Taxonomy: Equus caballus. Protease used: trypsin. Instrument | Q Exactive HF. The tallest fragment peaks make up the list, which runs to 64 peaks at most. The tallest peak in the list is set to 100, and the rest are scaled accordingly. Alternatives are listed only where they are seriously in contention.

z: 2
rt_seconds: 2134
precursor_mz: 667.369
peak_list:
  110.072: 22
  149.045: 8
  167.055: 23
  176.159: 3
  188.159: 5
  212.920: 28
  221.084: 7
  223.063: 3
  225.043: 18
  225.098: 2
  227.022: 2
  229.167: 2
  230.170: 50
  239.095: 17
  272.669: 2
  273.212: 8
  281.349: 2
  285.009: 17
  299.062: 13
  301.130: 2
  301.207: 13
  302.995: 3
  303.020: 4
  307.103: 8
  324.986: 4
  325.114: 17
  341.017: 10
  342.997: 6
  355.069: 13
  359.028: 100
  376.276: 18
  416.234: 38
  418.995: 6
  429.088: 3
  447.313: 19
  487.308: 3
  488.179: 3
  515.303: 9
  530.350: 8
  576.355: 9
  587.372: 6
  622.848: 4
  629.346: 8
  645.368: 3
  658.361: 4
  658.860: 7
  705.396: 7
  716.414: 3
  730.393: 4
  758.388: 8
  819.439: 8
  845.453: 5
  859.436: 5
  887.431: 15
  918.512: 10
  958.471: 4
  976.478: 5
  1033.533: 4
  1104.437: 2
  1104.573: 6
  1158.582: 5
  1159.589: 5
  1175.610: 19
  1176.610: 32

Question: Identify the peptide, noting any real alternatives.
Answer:
* (+229.16)-ADVNEEAK(+229.16) | 99%

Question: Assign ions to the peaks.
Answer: 376.276 y1 | 447.313 y2 | 576.355 y3 | 705.396 y4 | 819.439 y5 | 918.512 y6 | 1033.533 y7 | 301.207 b1 | 416.234 b2 | 515.303 b3 | 629.346 b4 | 758.388 b5 | 887.431 b6 | 958.471 b7 | 273.212 a1 | 487.308 a3 | 730.393 a5 | 859.436 a6 | 658.361 parent-H2O²⁺ | 658.860 parent-NH3²⁺ | 230.170 whole tag

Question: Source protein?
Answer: Smoothelin like 1 (SMTNL1, F6R563), residues 148 to 155.

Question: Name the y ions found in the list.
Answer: y1, y2, y3, y4, y5, y6 and y7.